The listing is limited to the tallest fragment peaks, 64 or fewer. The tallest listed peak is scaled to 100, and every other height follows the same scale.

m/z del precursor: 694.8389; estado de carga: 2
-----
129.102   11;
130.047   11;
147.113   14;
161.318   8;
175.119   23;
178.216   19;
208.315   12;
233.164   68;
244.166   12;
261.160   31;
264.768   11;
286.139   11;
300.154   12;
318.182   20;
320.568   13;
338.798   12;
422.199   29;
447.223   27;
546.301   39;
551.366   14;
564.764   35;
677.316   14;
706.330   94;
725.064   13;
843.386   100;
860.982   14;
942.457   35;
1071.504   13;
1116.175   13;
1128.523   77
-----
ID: FLGEVHC(cam)GTNVR - 0.99
Modifications: carbamidomethylation on C7
Elemental formula: C59H93N19O18S
Theoretical neutral mass: 1387.6667 Da
Mass error: -2.5 ppm
Share of listed intensity explained: 71%
Bonds covered: 6 of 11
Taxon: Homo sapiens
Order not fixed by the main ion series: F1-L2, V5-H6, G8-V11
Marked peaks: b7+ (843.386), y6+ (706.330), y10+ (1128.523), a2+ (233.164), y8+ (942.457), y10++ (564.764), b2+ (261.160), b7++ (422.199), b4+ (447.223), y1+ (175.119), b3+ (318.182), y9+ (1071.504), internal LGE (300.154), internal GEV (286.139)

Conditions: The specimen is from Homo sapiens. Label-free quantitative proteomics of organelle (mitochondria)-enriched fractions of retinal pigment epithelium from human donor eyes, comparing donors without AMD (Minnesota Grading System stage 1) with donors with early AMD (stage 2). The aim is to find dysregulation of the RPE mitochondrial proteome during the transition from healthy aging to early AMD. Conditions of this sample: material: retinal pigment epithelium, organelle-enriched fraction; clinical group: early AMD (Minnesota Grading System stage 2). The proteins underwent trypsin digestion. Instrument for these spectra: Orbitrap Fusion Lumos.